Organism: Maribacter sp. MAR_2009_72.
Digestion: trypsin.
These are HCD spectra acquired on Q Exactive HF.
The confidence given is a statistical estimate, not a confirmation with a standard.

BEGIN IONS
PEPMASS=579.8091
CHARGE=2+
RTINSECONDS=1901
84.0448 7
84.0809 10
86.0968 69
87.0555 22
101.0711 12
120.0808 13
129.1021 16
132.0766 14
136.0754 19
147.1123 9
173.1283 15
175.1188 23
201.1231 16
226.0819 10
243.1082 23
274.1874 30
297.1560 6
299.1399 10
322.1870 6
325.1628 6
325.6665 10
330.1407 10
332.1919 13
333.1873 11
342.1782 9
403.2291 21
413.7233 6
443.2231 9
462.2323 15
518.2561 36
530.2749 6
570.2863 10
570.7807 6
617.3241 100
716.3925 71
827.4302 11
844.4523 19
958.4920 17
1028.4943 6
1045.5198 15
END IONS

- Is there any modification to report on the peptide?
  No modification to report.

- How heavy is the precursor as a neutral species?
  1157.604 Da, obtained as 2 × (m/z − 1.00728).

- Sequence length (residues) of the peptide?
  The peptide has 10 residues.

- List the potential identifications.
  LSNQVVDEVR (99%)

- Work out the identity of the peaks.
  84.0448: imm E-H2O | 86.0968: imm L/I | 87.0555: imm N | 101.0711: imm Q | 173.1283: a2+ | 175.1188: y1+ | 201.1231: b2+ | 243.1082: int. NQ | 274.1874: y2+ | 297.1560: b3-H2O+ | 330.1407: int. SNQ | 342.1782: int. NQV | 403.2291: y3+ | 413.7233: y7-H2O++ | 443.2231: b4+ | 518.2561: y4+ | 617.3241: y5+ | 716.3925: y6+ | 827.4302: y7-NH3+ | 844.4523: y7+ | 958.4920: y8+ | 1028.4943: y9-NH3+ | 1045.5198: y9+

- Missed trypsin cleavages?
  There are none.